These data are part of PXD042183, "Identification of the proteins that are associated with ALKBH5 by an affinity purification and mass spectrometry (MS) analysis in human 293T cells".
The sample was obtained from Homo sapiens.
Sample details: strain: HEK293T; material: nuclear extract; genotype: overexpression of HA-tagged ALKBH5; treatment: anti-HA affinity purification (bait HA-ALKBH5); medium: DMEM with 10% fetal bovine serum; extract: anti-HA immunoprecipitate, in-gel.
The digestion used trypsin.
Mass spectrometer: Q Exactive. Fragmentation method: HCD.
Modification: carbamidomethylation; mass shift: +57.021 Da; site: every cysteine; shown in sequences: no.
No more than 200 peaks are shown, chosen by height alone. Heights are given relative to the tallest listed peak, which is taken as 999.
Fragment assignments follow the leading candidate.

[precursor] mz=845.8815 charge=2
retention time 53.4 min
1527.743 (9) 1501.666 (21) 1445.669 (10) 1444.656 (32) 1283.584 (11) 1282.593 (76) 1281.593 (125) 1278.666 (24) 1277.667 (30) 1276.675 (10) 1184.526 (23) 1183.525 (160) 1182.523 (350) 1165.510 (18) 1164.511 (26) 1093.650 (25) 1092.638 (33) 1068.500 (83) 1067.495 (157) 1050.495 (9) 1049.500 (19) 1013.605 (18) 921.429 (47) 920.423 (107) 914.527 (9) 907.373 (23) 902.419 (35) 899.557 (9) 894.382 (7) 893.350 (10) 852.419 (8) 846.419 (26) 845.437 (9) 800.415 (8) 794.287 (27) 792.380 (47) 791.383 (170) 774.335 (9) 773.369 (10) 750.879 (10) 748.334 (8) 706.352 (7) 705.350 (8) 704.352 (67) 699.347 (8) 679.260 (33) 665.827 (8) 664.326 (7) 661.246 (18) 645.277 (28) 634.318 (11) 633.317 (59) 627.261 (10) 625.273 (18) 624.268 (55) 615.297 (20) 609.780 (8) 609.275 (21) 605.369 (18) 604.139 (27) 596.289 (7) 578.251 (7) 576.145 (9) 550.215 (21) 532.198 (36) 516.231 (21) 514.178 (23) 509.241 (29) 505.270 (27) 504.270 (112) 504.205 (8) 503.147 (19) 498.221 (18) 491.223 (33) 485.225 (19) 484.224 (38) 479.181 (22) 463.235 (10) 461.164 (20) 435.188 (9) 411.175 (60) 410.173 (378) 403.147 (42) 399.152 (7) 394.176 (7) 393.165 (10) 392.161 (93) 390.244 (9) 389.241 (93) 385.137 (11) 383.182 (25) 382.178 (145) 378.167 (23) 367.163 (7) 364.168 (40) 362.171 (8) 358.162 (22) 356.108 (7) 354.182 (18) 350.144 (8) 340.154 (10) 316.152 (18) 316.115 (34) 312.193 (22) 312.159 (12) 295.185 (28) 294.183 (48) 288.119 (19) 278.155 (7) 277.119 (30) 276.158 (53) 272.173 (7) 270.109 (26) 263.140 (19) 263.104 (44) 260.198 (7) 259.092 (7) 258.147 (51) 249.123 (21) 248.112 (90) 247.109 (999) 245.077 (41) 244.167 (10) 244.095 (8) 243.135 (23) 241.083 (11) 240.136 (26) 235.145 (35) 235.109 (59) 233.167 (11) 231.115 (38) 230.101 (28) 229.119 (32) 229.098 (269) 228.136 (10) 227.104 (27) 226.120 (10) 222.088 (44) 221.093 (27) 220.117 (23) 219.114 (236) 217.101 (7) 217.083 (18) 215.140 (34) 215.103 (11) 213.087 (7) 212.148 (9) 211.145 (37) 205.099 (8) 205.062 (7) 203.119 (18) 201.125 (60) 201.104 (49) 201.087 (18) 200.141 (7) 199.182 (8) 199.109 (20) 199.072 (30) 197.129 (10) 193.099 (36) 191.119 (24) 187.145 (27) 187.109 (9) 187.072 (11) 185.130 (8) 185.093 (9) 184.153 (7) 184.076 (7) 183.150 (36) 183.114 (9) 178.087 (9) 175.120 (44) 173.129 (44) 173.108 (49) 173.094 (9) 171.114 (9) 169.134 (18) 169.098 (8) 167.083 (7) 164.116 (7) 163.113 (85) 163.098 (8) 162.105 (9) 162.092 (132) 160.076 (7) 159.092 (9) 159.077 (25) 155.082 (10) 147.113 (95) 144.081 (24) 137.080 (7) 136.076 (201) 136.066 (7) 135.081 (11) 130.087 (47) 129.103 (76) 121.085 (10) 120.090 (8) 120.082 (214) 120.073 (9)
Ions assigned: 147.113: y(1), 276.158: y(2), 389.241: y(3), 504.270: y(4), 633.317: y(5), 704.352: y(6), 791.383: y(7), 920.423: y(8), 1067.495: y(9), 1182.523: y(10), 1281.593: y(11), 1444.656: y(12), 1501.666: y(13), 247.109: b(2), 410.173: b(3), 509.241: b(4), 624.268: b(5), 129.103: y(1)-H2O, 130.087: y(1)-NH3, 258.147: y(2)-H2O, 615.297: y(5)-H2O, 773.369: y(7)-H2O, 902.419: y(8)-H2O, 1164.511: y(10)-H2O, 229.098: b(2)-H2O, 392.161: b(3)-H2O, 162.092: a(1), 219.114: a(2), 382.178: a(3), 159.077: int. SA, 173.094: int. AE-CO, 187.109: int. VD-CO, 193.099: int. GY-CO, 199.072: int. ES-H2O, 201.087: int. AE, 201.125: int. DL-CO, 215.103: int. VD, 215.140: int. LE-CO, 217.083: int. ES, 221.093: int. GY, 229.119: int. DL, 235.109: int. DF-CO, 235.145: int. YV-CO, 243.135: int. LE, 245.077: int. ED, 249.123: int. FE-CO, 263.104: int. DF, 263.140: int. YV, 270.109: int. ESA-H2O, 277.119: int. FE, 288.119: int. ESA, 316.115: int. AED, 340.154: int. EDL-H2O, 358.162: int. EDL, 362.171: int. VDF, 378.167: int. YVD, 403.147: int. SAED, 435.188: int. GYVD, 479.181: int. DFES, 120.082: F immonium, 136.076: Y immonium, 121.085: F immonium isotope, 137.080: Y immonium isotope, 163.098: a(1) isotope, 220.117: a(2) isotope, 230.101: b(2)-H2O isotope, 248.112: b(2) isotope, 383.182: a(3) isotope, 390.244: y(3) isotope, 393.165: b(3)-H2O isotope, 411.175: b(3) isotope, 505.270: y(4) isotope, 625.273: b(5) isotope, 634.318: y(5) isotope, 705.350: y(6) isotope, 706.352: y(6) 2nd isotope, 792.380: y(7) isotope, 921.429: y(8) isotope, 1068.500: y(9) isotope, 1165.510: y(10)-H2O isotope, 1183.525: y(10) isotope, 1184.526: y(10) 2nd isotope, 1282.593: y(11) isotope, 1445.669: y(12) isotope
Interpretation: (+42.01)-FGYVDFESAEDLEK, 85%
Mods: acetylation on the N-terminus | Monoisotopic mass: 1689.7410 Da | Mass error: +4.4 ppm | Organism: Homo sapiens | Residues the ladder does not order: none